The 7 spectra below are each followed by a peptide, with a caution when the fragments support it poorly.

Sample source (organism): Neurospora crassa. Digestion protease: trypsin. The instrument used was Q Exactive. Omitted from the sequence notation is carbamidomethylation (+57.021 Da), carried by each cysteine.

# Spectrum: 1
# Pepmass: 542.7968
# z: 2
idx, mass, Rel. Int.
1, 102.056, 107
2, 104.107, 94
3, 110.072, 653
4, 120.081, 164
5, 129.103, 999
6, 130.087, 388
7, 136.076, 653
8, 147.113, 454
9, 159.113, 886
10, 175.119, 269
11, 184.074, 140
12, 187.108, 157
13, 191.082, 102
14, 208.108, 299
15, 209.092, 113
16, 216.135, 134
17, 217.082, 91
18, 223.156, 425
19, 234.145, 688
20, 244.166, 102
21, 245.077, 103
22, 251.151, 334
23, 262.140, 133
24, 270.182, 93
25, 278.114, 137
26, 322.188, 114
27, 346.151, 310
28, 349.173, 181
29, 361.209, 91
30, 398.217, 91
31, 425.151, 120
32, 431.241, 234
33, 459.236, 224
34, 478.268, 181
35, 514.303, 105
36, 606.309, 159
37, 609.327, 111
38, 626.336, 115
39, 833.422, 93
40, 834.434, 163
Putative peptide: QPHIFLN(deam)SK
Estimated confidence: probable
Molecular formula: C50H77N13O14 | Matched intensity: 51% | Observed mass: 1083.579 Da | Stretches of unproven order: Q1-I4, F5-L6
Fragment annotation:
ion	m/z
y1-H2O	129.103
y2	234.145
imm H	110.072
y1	147.113
y1-NH3	130.087
b3-NH3	346.151
b2-H2O	208.108
b4-NH3	459.236
y3	349.173
imm F	120.081
b5-NH3	606.309
y2-H2O	216.135
b2-NH3	209.092
y5	609.327
b7-H2O	833.422
internal HIF	398.217

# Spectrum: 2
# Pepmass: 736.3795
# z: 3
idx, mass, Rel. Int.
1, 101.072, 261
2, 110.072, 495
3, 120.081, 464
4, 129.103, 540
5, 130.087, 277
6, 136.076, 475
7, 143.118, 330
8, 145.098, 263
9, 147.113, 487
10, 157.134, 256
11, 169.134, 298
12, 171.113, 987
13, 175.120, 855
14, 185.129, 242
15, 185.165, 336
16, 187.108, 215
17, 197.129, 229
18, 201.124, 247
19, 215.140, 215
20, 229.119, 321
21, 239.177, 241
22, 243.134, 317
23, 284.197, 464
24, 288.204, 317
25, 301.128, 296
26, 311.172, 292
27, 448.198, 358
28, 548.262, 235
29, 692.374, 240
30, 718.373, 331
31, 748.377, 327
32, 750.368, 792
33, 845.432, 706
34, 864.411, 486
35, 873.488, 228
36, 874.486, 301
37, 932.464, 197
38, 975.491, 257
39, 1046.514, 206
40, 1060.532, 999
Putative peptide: LDIVHNPADLANSPSIMNQR at M+2
Estimated confidence: probable
Molecular formula: C93H153N29O31S | Matched intensity: 28% | Observed mass: 2206.117 Da (M+2 peak) | Stretches of unproven order: L1-D2, I3-N6, P7-D9, L10-A11, S15-I16, M17-Q19
Fragment annotation:
ion	m/z
y1	175.120
y7	845.432
imm H	110.072
y6	748.377
b2	229.119
imm Q	101.072
b9	975.491
a2	201.124
b6	692.374
y4	548.262
y9	1046.514
y8	932.464

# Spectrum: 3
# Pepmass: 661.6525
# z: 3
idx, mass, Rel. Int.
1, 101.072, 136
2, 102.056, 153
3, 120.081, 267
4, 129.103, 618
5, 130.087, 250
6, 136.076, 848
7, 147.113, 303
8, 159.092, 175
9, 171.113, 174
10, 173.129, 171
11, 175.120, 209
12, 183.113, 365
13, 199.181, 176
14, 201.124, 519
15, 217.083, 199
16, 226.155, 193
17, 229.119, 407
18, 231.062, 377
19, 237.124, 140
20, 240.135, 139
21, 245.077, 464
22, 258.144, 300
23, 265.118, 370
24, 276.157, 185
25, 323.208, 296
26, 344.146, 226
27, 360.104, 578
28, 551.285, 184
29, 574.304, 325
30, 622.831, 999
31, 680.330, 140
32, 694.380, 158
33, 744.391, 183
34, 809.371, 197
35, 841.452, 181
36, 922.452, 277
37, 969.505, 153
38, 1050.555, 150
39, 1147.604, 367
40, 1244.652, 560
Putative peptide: IDDEYTPPKIEEFQEK at M+2
Estimated confidence: secure
Molecular formula: C89H133N19O32 | Matched intensity: 86% | Observed mass: 1981.936 Da (M+2 peak) | Stretches of unproven order: I1-D2, E4-T6, F13-Q14
Fragment annotation:
ion	m/z
y10 2+	622.831
imm Y	136.076
y1-H2O	129.103
internal DDE	360.104
y10	1244.652
a2	201.124
internal DE	245.077
b2	229.119
internal DD	231.062
internal YT	265.118
y9	1147.604
y9 2+	574.304
y1	147.113
y2-H2O	258.144
internal PPK	323.208
y7	922.452
imm F	120.081
y1-NH3	130.087
b3	344.146
internal DE-CO	217.083
y6	809.371
internal PK	226.155
y2	276.157
y4	551.285
internal PKIEEF	744.391
internal PPKIEE	694.380
imm E	102.056
y8	1050.555
internal YT-CO	237.124
y5	680.330
imm Q	101.072

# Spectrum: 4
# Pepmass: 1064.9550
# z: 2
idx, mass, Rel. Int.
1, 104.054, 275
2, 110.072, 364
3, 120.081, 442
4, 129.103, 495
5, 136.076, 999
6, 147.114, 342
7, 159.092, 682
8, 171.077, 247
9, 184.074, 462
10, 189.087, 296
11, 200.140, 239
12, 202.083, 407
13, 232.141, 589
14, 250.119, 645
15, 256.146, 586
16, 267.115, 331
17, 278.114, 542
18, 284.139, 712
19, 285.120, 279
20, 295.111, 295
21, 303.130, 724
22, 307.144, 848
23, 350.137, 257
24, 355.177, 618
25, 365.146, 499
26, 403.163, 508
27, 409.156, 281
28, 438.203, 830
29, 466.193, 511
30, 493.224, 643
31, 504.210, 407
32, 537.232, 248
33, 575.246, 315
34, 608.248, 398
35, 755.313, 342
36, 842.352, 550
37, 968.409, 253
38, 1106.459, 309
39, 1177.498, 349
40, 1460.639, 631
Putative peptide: TSNYMAPWATYSFDWCK at M+1
Estimated confidence: secure
Molecular formula: C98H130N22O28S2 | Matched intensity: 78% | Observed mass: 2127.895 Da (M+1 peak) | Stretches of unproven order: T1-S2, M5-A6, P7-W8, T10-Y11
Fragment annotation:
ion	m/z
imm Y	136.076
y2	307.144
b3	303.130
internal PW	284.139
imm W	159.092
internal NY-CO	250.119
y3	493.224
y11	1460.639
internal APW	355.177
internal PW-CO	256.146
y6	842.352
internal NY	278.114
b4	466.193
internal SNY	365.146
y1-H2O	129.103
imm F	120.081
internal SN	202.083
y4	608.248
y9	1177.498
y1	147.114
y5	755.313
internal YM-CO	267.115
y8	1106.459
b2	189.087
internal YM	295.111
internal NYM	409.156
b3-H2O	285.120
imm M	104.054
internal SFD	350.137
b2-H2O	171.077

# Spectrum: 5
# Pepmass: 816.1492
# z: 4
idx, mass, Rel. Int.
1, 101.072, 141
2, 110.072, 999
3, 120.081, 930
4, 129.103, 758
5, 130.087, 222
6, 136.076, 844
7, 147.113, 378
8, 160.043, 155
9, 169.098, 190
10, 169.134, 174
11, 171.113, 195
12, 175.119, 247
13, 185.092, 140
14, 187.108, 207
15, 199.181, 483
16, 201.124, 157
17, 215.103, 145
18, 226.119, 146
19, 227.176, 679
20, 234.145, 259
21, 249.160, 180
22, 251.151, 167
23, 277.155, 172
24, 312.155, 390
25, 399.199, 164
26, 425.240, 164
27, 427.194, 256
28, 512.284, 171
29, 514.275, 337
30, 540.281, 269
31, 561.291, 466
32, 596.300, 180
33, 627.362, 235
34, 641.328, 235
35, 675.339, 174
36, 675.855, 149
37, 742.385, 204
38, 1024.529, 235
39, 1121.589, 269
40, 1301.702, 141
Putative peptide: STTHLTPT(ph)PSRPSTQHGATTPPTGSSTLFSK at M+1
Estimated confidence: outside chance
Close rivals: STTHLTPTPSRPSTQHGATT(ph)PPTGSSTLFSK at M+1 (outside chance); STTHLTPTPS(ph)RPSTQHGATTPPTGSSTLFSK at M+1 (outside chance); STTHLTPTPSRPS(ph)TQHGATTPPTGSSTLFSK at M+1 (outside chance)
Observed mass: 3260.568 Da (M+1 peak)
Fragment annotation, assuming the first:
ion	m/z
imm H	110.072
imm F	120.081
y1-H2O	129.103
y11 2+	561.291
b6-H2O 2+	312.155
y1	147.113
b5	540.281
y11	1121.589
y2	234.145
b4	427.194
b6	641.328
y10	1024.529
y1-NH3	130.087
a5	512.284
internal HL	251.151
a4	399.199
imm Q	101.072
internal PS	185.092

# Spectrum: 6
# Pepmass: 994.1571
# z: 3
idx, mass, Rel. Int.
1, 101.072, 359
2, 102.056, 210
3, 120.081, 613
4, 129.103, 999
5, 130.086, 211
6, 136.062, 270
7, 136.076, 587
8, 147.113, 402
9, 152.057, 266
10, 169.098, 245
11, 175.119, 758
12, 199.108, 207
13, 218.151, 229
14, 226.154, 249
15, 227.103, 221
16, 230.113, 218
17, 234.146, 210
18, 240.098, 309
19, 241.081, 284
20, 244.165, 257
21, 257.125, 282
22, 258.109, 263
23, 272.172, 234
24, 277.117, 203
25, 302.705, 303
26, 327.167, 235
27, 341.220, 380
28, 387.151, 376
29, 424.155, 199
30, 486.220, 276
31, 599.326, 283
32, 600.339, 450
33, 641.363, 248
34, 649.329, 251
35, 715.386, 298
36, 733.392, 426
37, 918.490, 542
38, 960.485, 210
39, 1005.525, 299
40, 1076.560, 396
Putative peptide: KSLS(ph)ATYPTQQQQTFIASPASSSALASK at M+2
Estimated confidence: outside chance
Close rivals: KSLSAT(ph)YPTQQQQTFIASPASSSALASK at M+2 (outside chance); KS(ph)LSATYPTQQQQTFIASPASSSALASK at M+2 (outside chance)
Observed mass: 2979.449 Da (M+2 peak)
Fragment annotation, assuming the first:
ion	m/z
y1-H2O	129.103
imm F	120.081
imm Y	136.076
y10	918.490
b7-H3PO4	733.392
y1	147.113
y12	1076.560
imm Q	101.072
b4-NH3 2+	240.098
y11	1005.525
internal PTQ	327.167
y1-NH3	130.086
y2	234.146
b2-NH3	199.108

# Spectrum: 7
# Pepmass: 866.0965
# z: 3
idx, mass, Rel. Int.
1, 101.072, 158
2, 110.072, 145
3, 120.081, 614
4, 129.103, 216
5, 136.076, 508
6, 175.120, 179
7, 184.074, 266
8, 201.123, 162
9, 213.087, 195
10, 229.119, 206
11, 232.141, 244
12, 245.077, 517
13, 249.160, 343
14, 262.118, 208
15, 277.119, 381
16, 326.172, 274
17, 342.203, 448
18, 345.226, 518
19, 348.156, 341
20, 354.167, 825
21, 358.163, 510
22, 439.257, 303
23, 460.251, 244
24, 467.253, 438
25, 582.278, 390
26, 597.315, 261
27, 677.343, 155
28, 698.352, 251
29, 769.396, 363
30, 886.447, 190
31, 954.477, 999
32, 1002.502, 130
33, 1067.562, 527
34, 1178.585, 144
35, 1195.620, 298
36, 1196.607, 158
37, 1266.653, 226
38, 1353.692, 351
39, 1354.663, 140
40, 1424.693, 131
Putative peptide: GGGDAVAGATATNPTIATLQQNPPENK at M+3
Estimated confidence: outside chance
Close rivals: GGGDAVAGATATN(deam)PTIATLQQNPPENK at M+2 (outside chance)
Observed mass: 2595.268 Da (M+3 peak)
Fragment annotation, assuming the first:
ion	m/z
y8	954.477
y9	1067.562
y6	698.352
y1-H2O	129.103
imm Q	101.072
b16	1354.663